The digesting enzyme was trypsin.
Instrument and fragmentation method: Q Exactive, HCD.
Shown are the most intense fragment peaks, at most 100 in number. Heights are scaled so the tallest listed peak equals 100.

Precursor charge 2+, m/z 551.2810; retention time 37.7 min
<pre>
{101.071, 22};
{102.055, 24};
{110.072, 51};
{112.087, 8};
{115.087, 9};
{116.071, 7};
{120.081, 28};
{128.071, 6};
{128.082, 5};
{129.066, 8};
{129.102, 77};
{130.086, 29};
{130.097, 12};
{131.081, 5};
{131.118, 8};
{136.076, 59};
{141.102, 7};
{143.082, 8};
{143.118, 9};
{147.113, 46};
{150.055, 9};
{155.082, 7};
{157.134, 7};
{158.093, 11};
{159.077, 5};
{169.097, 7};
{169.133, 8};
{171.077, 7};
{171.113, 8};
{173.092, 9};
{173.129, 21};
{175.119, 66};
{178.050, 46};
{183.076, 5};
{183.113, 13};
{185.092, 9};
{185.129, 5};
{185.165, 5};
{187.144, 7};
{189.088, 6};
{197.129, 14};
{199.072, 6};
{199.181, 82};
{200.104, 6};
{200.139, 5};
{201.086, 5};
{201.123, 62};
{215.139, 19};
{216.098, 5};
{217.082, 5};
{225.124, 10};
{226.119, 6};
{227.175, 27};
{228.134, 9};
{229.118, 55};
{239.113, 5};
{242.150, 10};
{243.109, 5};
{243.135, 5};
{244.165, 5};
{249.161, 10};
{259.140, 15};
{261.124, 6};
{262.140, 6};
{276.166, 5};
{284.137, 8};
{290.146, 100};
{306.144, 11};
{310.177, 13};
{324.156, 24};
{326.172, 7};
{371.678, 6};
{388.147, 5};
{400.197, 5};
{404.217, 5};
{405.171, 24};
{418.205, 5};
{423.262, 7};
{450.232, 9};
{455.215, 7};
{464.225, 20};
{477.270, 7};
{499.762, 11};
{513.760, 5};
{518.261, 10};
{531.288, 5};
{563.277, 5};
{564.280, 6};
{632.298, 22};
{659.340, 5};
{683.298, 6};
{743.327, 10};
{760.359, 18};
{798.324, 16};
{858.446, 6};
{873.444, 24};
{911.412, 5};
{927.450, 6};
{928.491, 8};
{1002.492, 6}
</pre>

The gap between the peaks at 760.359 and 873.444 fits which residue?
Gap 113.085: leucine or isoleucine (L/I), residue mass 113.084.

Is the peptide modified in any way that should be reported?
Yes. The peptide carries the following: deamidation on N7.

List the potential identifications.
- VELQNLN(deam)DR	confident

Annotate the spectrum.
175.119: y1 | 290.146: y2 | 405.171: y3 | 518.261: y4 | 632.298: y5 | 760.359: y6 | 873.444: y7 | 1002.492: y8 | 229.118: b2 | 927.450: b8 | 158.093: y1-17 | 388.147: y3-17 | 743.327: y6-17 | 371.678: y6-18^2+ | 201.123: a2 | 101.071: Imm-Q | 102.055: Imm-E | 112.087: Imm-R-17

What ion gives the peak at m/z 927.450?
Peak m/z 927.450 -> b8: the first 8 residues (VELQNLND), charge 1+.